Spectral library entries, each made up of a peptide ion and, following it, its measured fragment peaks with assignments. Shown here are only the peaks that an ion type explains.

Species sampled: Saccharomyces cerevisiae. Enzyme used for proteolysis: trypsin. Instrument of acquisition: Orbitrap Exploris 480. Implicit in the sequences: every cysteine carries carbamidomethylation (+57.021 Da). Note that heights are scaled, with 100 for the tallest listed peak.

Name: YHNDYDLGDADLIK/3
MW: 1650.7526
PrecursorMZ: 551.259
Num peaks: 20
110.071 30 Imm-H
129.102 47 y1-18
130.087 20 y1-17
136.076 70 Imm-Y
147.113 45 y1
171.112 9 internal LG
260.197 22 y2
300.156 8 internal ADL
301.131 48 b2
359.122 16 internal GDAD
373.278 13 y3
415.184 12 internal DADL
488.306 11 y4
530.200 38 b4
559.346 32 y5
665.271 11 a5
674.371 23 y6
693.261 14 b5
731.394 100 y7
808.289 79 b6
Match confidence: 99%

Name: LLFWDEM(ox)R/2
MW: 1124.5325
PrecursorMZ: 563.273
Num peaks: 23
102.055 3 Imm-E
120.081 57 Imm-F
158.093 2 y1-17
159.092 7 Imm-W
175.119 12 y1
199.180 70 a2
227.176 29 b2
258.157 6 y2-64
306.160 11 internal FW-28
322.153 5 y2
334.156 5 internal FW
368.142 4 y5-17(2+)
387.198 10 y3-64
450.194 5 y6(2+)
451.194 10 y3
502.226 22 y4-64
566.223 36 y4
688.304 47 y5-64
752.302 46 y5
835.373 100 y6-64
899.371 49 y6
948.458 14 y7-64
1012.459 9 y7
Match confidence: 99%

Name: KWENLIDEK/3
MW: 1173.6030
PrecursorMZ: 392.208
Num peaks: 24
102.055 10 Imm-E
129.102 100 y1-18
130.066 14 y2-17(2+)
130.086 43 y1-17
147.113 97 y1
159.092 23 Imm-W
217.082 18 internal DE-28
229.119 9 internal ID
245.077 11 internal DE
252.637 11 y4(2+)
258.145 90 y2-18
276.155 91 y2
298.155 9 b2-17
315.179 9 b2
316.132 9 internal WE
327.170 8 b5-18(2+)
374.155 8 y3-17
444.224 18 b3
504.266 60 y4
541.241 73 b4-17
558.268 44 b4
643.356 17 a5
654.326 26 b5-17
671.349 46 b5
Match confidence: 99%

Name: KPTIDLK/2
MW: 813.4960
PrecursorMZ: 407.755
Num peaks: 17
101.107 12 a1
129.102 97 y1-18
130.086 35 y1-17
147.113 68 y1
181.099 10 internal PT-18
199.107 8 internal PT
260.197 71 y2
375.225 17 y3
399.241 10 precursor-17(2+)
427.219 65 internal PTID
488.304 11 y4
537.298 10 b5-18
538.290 17 b5-17
555.317 37 b5
589.358 22 y5
668.393 14 b6
686.407 100 y6
Match confidence: 99%

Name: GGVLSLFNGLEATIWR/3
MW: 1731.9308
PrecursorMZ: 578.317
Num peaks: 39
102.055 11 Imm-E
120.081 36 Imm-F
143.118 6 internal GL-28
144.077 5 internal NG-28
159.092 7 Imm-W
171.114 3 internal GL
172.072 4 internal NG
173.128 20 internal LS-28
175.119 15 y1
186.124 8 a3
201.124 15 internal LS
214.119 53 b3
262.119 6 internal FN
285.158 4 internal NGL
288.167 3 y4(2+)
299.207 6 a4
319.141 10 internal FNG
327.201 5 b4
344.172 11 y2-17
348.193 3 internal SLF
361.199 34 y2
396.225 9 b5-18
414.234 6 b5
474.282 25 y3
509.309 6 b6-18
575.329 44 y4
628.359 8 y5-18
646.367 85 y5
757.400 21 y6-18
775.410 100 y6
828.428 4 b9-17
845.449 7 b9
888.494 15 y7
927.511 5 y8-18
945.513 33 y8
1042.540 7 y9-17
1059.558 35 y9
1189.603 6 y10-17
1206.627 18 y10
Match confidence: 99%

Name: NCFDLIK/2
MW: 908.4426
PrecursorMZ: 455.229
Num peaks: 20
120.081 100 Imm-F
129.102 22 y1-18
130.086 33 y1-17
133.043 8 Imm-C(cam)
147.113 70 y1
247.085 6 a2
258.053 4 b2-17
260.197 30 y2
275.081 16 b2
373.281 19 y3
376.187 19 internal FDL
389.694 4 y6-17(2+)
398.206 5 y6(2+)
423.132 14 internal CFD
488.308 40 y4
520.149 4 b4-17
536.214 7 internal CFDL
537.180 7 b4
635.376 40 y5
795.407 16 y6
Match confidence: 99%